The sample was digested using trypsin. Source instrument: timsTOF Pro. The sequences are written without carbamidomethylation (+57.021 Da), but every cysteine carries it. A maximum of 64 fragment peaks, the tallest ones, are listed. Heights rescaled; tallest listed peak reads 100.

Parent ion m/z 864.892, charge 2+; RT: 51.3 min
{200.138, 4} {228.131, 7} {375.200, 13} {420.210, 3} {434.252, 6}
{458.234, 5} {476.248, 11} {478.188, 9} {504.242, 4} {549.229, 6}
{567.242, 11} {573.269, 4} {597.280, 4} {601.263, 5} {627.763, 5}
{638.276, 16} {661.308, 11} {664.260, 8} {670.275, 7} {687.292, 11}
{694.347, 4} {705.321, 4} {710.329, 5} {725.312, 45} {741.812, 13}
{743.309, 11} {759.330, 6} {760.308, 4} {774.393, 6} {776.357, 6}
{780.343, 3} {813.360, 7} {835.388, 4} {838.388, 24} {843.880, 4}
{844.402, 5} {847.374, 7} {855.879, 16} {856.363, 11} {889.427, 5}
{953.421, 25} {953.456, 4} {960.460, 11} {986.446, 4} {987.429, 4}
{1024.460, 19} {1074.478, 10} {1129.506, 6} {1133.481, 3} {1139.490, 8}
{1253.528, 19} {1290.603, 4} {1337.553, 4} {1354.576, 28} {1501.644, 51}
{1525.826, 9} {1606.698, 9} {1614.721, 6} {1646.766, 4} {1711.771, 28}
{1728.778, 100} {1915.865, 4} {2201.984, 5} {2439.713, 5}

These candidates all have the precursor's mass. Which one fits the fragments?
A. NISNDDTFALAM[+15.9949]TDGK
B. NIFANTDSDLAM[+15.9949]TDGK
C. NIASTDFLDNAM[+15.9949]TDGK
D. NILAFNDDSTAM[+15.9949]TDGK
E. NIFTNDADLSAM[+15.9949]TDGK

Answer: E
Count the b and y ions that match: 7 for A, 10 for B, 6 for C, 6 for D and 17 for E.

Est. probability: 0.99
Annotated peaks:
precursor	1728.778
y14	1501.644
y7	725.312
y13	1354.576
y9	953.421
y8	838.388
y12	1253.528
y10	1024.460
precursor-H2O 2+	855.879
y6	638.276
b3	375.200
precursor-NH3 2+	856.363
y5	567.242
b4	476.248
y10-CH4SO	960.460
b10-NH3	1074.478
int FTND	478.188
y11	1139.490
b2	228.131
b7-NH3	759.330
y8-CH4SO	774.393
y5-H2O	549.229
y15	1614.721
b7	776.357
y9-CH4SO	889.427
b4-H2O	458.234
b9-H2O	986.446
b5-NH3	573.269
b9-NH3	987.429
y13-NH3	1337.553
a2	200.138
b6	705.321
y4	420.210